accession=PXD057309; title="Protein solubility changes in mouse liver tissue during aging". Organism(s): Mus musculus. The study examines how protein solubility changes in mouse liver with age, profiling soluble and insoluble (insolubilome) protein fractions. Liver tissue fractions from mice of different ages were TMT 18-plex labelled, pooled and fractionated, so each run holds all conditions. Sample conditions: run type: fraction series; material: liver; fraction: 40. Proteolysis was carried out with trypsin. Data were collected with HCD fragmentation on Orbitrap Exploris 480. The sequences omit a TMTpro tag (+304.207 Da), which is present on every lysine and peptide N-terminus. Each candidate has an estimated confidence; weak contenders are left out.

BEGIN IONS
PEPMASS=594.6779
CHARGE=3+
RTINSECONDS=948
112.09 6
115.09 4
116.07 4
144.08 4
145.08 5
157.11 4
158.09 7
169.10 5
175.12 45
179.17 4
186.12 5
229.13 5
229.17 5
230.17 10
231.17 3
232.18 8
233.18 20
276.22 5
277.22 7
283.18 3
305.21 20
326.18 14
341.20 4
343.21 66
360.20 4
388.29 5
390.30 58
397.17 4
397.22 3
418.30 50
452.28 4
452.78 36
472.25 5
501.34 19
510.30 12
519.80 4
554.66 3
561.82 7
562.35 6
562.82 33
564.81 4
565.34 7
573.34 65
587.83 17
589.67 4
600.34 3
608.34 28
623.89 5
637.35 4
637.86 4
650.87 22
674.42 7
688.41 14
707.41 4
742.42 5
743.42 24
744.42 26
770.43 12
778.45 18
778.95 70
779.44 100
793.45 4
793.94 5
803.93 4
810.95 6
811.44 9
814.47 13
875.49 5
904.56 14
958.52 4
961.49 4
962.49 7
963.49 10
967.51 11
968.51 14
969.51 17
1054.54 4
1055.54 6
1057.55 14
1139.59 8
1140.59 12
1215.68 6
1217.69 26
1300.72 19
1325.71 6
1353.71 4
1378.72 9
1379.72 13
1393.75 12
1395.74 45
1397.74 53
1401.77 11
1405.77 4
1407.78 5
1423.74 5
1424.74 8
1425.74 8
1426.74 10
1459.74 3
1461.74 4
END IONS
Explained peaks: imm R-NH3 112.09, y1-H2O+ 157.11, y1-NH3+ 158.09, y1+ 175.12, y2-NH3+ 229.13, intact tag 305.21, y3-NH3+ 326.18, y3+ 343.21, a1+ 390.30, b1+ 418.30, y5++ 452.78, y4+ 472.25, b2-CH4SO+ 501.34, y6++ 510.30, b2+ 565.34, prec-CH4SO+++ 573.34, y8-H2O++ 600.34, b5-CH4SO+ 814.47, internal PTDKE 875.49, y5+ 904.56, y8+ 1217.69, y9-CH4SO+ 1300.72
First choice: IM(ox)PTDKEPAR
Estimated confidence: almost certain
Mods: oxidation on M2
Chemical formula: C65[13C]14H134N16[15N]4O23S
Theoretical neutral mass: 1781.0003 Da
Explained intensity: 36%
Cleavages seen: 7 of 9
Precursor neutral mass: 1781.012 Da
Residues whose order the peaks leave open: P3-T4, P8-A9